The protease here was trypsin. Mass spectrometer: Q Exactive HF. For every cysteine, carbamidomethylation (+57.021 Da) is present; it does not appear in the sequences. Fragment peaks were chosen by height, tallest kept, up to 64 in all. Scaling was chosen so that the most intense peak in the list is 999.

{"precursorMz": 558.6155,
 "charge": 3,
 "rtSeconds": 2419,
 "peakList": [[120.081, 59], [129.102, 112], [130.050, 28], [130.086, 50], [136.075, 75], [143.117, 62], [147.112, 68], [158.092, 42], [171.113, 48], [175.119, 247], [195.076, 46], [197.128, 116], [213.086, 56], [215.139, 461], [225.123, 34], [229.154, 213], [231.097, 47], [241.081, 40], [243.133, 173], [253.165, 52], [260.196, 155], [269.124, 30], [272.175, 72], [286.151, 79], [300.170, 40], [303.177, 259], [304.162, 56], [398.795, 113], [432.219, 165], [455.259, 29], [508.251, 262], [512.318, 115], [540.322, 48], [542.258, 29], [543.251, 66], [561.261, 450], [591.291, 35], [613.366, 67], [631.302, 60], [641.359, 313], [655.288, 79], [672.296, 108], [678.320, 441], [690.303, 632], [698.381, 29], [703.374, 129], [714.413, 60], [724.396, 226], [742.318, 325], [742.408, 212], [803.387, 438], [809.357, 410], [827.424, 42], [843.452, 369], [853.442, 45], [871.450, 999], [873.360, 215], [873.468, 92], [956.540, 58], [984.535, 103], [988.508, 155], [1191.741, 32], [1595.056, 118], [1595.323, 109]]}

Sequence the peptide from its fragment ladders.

For precursor m/z 558.6155 and charge 3+: neutral mass 1672.825 Da.

y series from the C-terminal end, starting value H2O + H+ (19.018):
y1 175.119: +156.101 = R
y2 303.177: +128.058 = Q
y3 432.219: +129.042 = E
y4 561.261: +129.042 = E
y5 690.303: +129.042 = E
y6 803.387: +113.084 = L/I
The last y ion falls 870.44 short of MH+, which corresponds to a gap, not read here

b series read N-terminus first; origin at a proton (1.007):
b? 512.318: +511.311 = a gap, not read here
b? 641.359: +129.041 = E
b? 742.408: +101.049 = T
b? 871.450: +129.042 = E
b? 984.535: +113.085 = L/I

So far the sequence reads <gap 511.311>ETELEEEQR, with masses in place of the unread parts. L stands for leucine or isoleucine, which have the same mass.

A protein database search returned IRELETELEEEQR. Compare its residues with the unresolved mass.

511.311 Da is IREL, whose residues add up to 511.312.
Total: 1672.827 Da calculated, 1672.825 Da from the precursor.

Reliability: confident, 99%
Labelled peaks: 158.092 -> y1-NH3; 175.119 -> y1; 213.086 -> ET-H2O internal; 231.097 -> ET internal; 253.165 -> b2-NH3; 286.151 -> y2-NH3; 303.177 -> y2; 432.219 -> y3; 512.318 -> b4; 543.251 -> y4-H2O; 561.261 -> y4; 613.366 -> a5; 641.359 -> b5; 672.296 -> y5-H2O; 690.303 -> y5; 714.413 -> a6; 724.396 -> b6-H2O; 742.408 -> b6; 803.387 -> y6; 843.452 -> a7; 853.442 -> b7-H2O; 871.450 -> b7; 956.540 -> a8; 984.535 -> b8
Likely co-fragmented peptide: ELMSM[Oxidation]GFER (2+, m/z 558.24): 243.133 -> b2; 304.162 -> y2; 508.251 -> y4; 655.288 -> y5; 742.318 -> y6; 873.360 -> y7